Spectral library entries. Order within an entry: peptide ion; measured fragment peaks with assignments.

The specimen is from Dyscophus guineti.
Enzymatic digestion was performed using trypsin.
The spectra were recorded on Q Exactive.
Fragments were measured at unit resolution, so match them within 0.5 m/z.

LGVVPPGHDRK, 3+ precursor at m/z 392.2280
(114.0 4)
(140.3 6)
(148.8 13)
(166.7 7)
(170.7 21)
(171.0 19) b2+
(199.0 6)
(225.0 21)
(242.0 8)
(270.1 11) b3+
(270.5 5)
(275.5 4)
(303.2 9) y2+
(306.3 7)
(307.0 11) y5++
(324.1 6)
(335.3 9)
(335.8 14) y9+++
(340.0 16)
(341.0 6)
(341.5 6)
(342.0 11)
(352.0 4)
(353.3 6)
(355.0 9) y6++
(369.2 10) b4+
(369.5 21)
(370.4 6)
(371.4 5)
(374.0 11)
(375.2 4)
(377.5 5)
(379.3 6) b8++
(383.1 4)
(384.0 15)
(386.1 5)
(386.5 7)
(403.6 62) y7++
(404.1 21)
(404.5 22)
(419.3 7)
(432.8 5)
(436.7 11) b9++
(444.3 8)
(444.8 8)
(452.6 4)
(453.2 100) y8++
(453.6 55)
(454.5 7)
(478.1 5)
(493.7 7)
(494.1 4)
(502.8 49) y9++
(503.1 24)
(503.7 28)
(507.8 12)
(515.2 5)
(522.7 5)
(531.2 87) y10++
(531.7 29)
(532.3 14)
(586.3 5)
(618.0 6)
(656.1 4)
Reliability: 0.99

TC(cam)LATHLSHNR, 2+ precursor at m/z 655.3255
(262.0 12) b2+
(282.0 12)
(284.0 28)
(287.0 12)
(300.9 11)
(342.2 11)
(375.1 27) b3+
(426.0 13)
(459.0 12)
(513.2 59) y4+
(524.8 17) y9++
(525.7 14)
(529.9 13)
(548.1 10)
(551.0 23)
(555.3 20)
(563.1 16)
(577.3 18)
(583.2 15)
(583.9 13)
(598.1 11)
(601.3 18)
(601.9 10)
(602.7 17)
(604.0 12)
(604.8 16) y10++
(605.3 11)
(606.0 10)
(610.5 17)
(616.3 17)
(624.6 29)
(626.3 24) y5+
(628.7 12)
(630.1 12)
(630.6 15)
(633.2 45)
(633.8 16)
(637.1 46)
(637.8 23)
(638.4 23)
(639.5 13)
(644.7 11)
(645.6 12)
(646.3 100) precursor-H2O++
(647.6 12)
(648.8 17)
(669.3 13)
(684.3 11) b6+
(763.4 42) y6+
(764.5 13) y6+ 13C
(797.5 19) b7+
(798.3 11) b7+ 13C
(811.2 10)
(864.4 48) y7+
(865.6 16) y7+ 13C
(884.5 18) b8+
(892.6 11)
(917.5 11)
(935.4 38) y8+
(936.3 23) y8+ 13C
(965.5 11)
(1048.5 38) y9+
(1049.6 18) y9+ 13C
(1107.8 11)
Reliability: 0.99